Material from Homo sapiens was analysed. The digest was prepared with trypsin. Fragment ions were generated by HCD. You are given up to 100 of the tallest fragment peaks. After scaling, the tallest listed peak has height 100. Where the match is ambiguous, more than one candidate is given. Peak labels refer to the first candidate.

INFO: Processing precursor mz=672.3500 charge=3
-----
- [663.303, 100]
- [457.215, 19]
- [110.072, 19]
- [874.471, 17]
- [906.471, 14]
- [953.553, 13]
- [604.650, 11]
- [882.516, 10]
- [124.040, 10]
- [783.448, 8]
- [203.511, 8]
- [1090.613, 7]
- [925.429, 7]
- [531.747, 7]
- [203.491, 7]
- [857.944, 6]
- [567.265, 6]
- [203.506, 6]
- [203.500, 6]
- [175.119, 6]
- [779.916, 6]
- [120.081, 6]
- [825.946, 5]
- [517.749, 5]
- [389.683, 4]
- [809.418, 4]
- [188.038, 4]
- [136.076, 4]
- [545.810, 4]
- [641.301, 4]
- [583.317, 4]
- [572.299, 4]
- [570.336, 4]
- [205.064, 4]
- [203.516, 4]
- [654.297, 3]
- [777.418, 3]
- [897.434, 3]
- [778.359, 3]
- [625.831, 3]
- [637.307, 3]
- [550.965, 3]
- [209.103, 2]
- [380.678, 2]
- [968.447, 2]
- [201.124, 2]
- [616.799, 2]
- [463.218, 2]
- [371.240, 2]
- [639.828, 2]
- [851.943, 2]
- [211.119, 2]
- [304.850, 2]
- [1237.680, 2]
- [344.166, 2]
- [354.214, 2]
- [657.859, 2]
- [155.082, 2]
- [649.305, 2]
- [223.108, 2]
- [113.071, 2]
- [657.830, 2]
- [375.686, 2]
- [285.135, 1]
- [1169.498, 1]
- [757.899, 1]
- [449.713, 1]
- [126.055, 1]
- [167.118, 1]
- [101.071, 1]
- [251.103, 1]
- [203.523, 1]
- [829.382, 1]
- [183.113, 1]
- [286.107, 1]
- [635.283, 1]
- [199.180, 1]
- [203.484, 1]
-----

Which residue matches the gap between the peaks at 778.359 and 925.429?
Between the peaks lies a gap of 147.070, matching phenylalanine (F), for which the residue mass is 147.068.

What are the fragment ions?
175.119 -> y(1) +R | 371.240 -> y(3) +PV | 570.336 -> y(5) +AQ | 783.448 -> y(7) +NV | 882.516 -> y(8) +V | 953.553 -> y(9) +A | 1090.613 -> y(10) +H | 545.810 -> y(10)^2 | 1237.680 -> y(11) +F | 779.916 -> y(14)^2 +PSH | 457.215 -> b(5) | 641.301 -> b(7) +PS | 778.359 -> b(8) +H | 389.683 -> b(8)^2 | 925.429 -> b(9) +F | 463.218 -> b(9)^2 | 531.747 -> b(10)^2 +H | 567.265 -> b(11)^2 +A | 616.799 -> b(12)^2 +V | 354.214 -> y(3)-NH3 | 211.119 -> b(2)-NH3 | 380.678 -> b(8)-H2O^2 | 897.434 -> a(9) | 101.071 -> Q immonium | 110.072 -> H immonium | 120.081 -> F immonium

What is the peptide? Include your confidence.
* ARGGDPSHFHAVNVAQPVR - 99%

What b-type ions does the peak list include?
b5, b7, b8, b9, b10, b11 and b12.

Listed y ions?
y1, y3, y5, y7, y8, y9, y10, y11 and y14.